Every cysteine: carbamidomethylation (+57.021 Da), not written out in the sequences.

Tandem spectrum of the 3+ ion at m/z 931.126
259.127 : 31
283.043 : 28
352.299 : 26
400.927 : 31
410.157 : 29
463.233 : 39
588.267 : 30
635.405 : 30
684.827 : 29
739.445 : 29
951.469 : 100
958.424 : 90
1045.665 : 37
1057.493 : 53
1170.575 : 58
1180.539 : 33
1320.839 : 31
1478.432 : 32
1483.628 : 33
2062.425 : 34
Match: DISYHNEVVIISNDQIGGFQVMQGK (prob. 0.60)
Peaks accounted for:
463.233	y4
951.469	y9
958.424	b8
1057.493	b9
1170.575	b10

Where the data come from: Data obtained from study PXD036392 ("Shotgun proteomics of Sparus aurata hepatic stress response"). Species: Sparus aurata. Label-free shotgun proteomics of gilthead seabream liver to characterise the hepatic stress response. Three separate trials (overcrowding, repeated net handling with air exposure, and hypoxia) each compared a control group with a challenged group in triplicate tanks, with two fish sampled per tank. Peptides were produced with trypsin as the protease. The data come from Q Exactive.